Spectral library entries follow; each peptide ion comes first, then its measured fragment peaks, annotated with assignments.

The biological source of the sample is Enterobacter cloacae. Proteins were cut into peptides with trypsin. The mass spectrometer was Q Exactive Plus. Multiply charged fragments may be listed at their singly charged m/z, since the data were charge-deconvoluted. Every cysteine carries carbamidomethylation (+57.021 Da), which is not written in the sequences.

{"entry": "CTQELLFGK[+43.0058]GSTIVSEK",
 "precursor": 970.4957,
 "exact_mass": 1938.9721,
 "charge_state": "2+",
 "x": [136.0756, 147.1123, 159.0920, 175.1189, 230.1145, 258.1089, 262.0858, 354.1654, 363.1888, 371.1940, 372.1345, 390.1470, 418.2063, 462.2572, 502.1660, 519.1868, 587.2541, 614.2664, 632.2731, 745.3650, 820.4446, 823.4434, 936.5358, 949.4945, 950.4664, 978.4935, 991.5452, 1005.5677, 1006.5565, 1031.5327, 1048.5656, 1152.6299, 1178.6121, 1195.6378, 1222.5760, 1265.7128, 1291.6820, 1308.7190, 1309.6056, 1421.8051],
 "int": [21, 17, 17, 28, 16, 22, 15, 19, 79, 22, 17, 24, 16, 48, 13, 57, 13, 16, 34, 18, 100, 30, 20, 23, 14, 16, 13, 40, 16, 40, 66, 61, 38, 54, 13, 48, 22, 31, 43, 17],
 "ann": ["", "y1", "", "", "internal-TQ", "internal-QE", "b2", "", "y3", "internal-QEL", "b3-H2O", "b3", "", "y4", "b4-NH3", "b4", "", "b5-H2O", "b5", "", "y8", "", "", "", "", "", "y9", "", "", "y10-NH3", "y10", "", "y11-NH3", "y11", "", "", "y12-NH3", "y12", "", "y13"]}
Conf.: 0.90

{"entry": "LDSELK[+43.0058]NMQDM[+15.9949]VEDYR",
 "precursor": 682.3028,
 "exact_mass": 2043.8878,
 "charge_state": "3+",
 "x": [175.1193, 183.1133, 201.1238, 217.0823, 229.1187, 235.1196, 314.0995, 332.1093, 338.1829, 385.2566, 417.1973, 427.1825, 445.1938, 453.2103, 558.2814, 582.2519, 611.3288, 691.8839, 764.3629, 820.4266, 826.3996, 828.3558, 843.4209, 879.3853, 919.4926, 943.3814, 990.4198, 1007.4448, 1054.4177, 1071.4412, 1202.4852, 1252.5280, 1316.5243, 1347.6359, 1365.6744, 1496.7679, 1950.9613, 2064.0452, 2201.1062, 2299.1582],
 "int": [21, 12, 20, 15, 25, 12, 9, 28, 100, 32, 12, 13, 24, 18, 9, 45, 8, 8, 19, 21, 8, 22, 8, 37, 20, 45, 11, 15, 10, 21, 8, 12, 14, 9, 10, 8, 16, 10, 13, 15],
 "ann": ["y1", "", "a2", "internal-SE", "b2", "", "internal-DSE-H2O", "internal-DSE", "y2", "", "a4", "b4-H2O", "b4", "y3", "b5", "y4", "", "", "y6-CH4SO", "", "b7-NH3", "y6", "b7", "y7-CH4SO", "", "y7", "", "y8-CH4SO", "y8-NH3", "y8", "y9", "y10-CH4SO", "y10", "", "", "", "", "", "", ""]}
Conf.: 0.90